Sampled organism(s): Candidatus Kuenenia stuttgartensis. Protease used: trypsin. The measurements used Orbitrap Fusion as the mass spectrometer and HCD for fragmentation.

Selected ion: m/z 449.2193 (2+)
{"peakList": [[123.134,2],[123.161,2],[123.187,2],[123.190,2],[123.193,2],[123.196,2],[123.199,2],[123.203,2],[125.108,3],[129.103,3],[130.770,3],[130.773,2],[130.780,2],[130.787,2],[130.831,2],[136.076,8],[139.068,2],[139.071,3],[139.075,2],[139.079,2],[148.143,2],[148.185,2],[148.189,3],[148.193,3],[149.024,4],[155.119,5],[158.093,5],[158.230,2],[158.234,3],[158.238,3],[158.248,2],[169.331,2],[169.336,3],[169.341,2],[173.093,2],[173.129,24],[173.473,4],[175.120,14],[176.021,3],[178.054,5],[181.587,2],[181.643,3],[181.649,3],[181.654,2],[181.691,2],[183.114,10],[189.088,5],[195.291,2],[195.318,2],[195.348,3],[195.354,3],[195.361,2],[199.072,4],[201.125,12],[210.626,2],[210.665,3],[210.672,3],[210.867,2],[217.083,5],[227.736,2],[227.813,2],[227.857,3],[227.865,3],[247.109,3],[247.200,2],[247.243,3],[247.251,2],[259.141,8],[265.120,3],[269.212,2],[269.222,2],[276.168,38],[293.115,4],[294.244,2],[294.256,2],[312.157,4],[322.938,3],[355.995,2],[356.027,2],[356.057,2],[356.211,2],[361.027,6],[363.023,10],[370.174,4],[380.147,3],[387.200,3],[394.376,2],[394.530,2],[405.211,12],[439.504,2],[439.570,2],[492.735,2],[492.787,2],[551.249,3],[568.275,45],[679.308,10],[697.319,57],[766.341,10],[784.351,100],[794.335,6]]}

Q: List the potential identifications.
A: LSEYETR
Assignment confidence: 0.99

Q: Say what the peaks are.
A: y1 (175.120); y2 (276.168); y3 (405.211); y4 (568.275); y5 (697.319); y6 (784.351); b2 (201.125); y1-NH3 (158.093); y2-NH3 (259.141); y3-H2O (387.200); y4-NH3 (551.249); y5-H2O (679.308); y6-H2O (766.341); b2-H2O (183.114); b3-H2O (312.157); a2 (173.129); SE-CO internal (189.088); SE-H2O internal (199.072); SE internal (217.083); EY-CO internal (265.120); EY internal (293.115); SEY internal (380.147); immonium Y (136.076)

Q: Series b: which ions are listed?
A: b2.